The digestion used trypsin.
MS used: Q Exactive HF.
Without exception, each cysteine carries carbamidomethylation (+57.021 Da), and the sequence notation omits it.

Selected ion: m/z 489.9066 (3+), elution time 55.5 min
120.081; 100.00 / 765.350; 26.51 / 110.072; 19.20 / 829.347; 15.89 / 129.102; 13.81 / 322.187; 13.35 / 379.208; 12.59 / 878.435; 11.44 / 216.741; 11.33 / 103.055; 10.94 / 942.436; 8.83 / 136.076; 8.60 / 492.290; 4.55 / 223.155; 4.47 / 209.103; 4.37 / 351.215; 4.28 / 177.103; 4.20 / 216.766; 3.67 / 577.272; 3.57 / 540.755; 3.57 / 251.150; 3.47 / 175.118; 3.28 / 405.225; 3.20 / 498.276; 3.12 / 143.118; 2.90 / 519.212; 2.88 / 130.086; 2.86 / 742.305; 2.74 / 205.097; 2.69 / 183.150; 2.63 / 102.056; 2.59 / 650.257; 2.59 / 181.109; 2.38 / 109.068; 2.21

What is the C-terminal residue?
R, arginine.

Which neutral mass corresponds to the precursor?
The m/z less the proton mass (1.00728), all multiplied by 3, is 1466.698 Da.

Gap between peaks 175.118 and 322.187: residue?
The gap amounts to 147.069; the matching residue is phenylalanine (F) at residue mass 147.068.

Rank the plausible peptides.
1. FGLAHISTGDM(+15.99)FR [99%]

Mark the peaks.
* 110.072 = imm. H
* 120.081 = imm. F
* 175.118 = y_1
* 177.103 = a_2
* 181.109 = int AH-CO
* 205.097 = b_2
* 209.103 = int AH
* 223.155 = int HI-CO
* 251.150 = int HI
* 322.187 = y_2
* 379.208 = int GLAH
* 405.225 = b_8-H2O++
* 577.272 = y_5-CH4SO
* 742.305 = y_6
* 765.350 = y_7-CH4SO
* 829.347 = y_7
* 878.435 = y_8-CH4SO
* 942.436 = y_8

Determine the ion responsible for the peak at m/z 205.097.
The peak at m/z 205.097 is the ion b_2, which here means the first 2 residues (FG), charge 1+.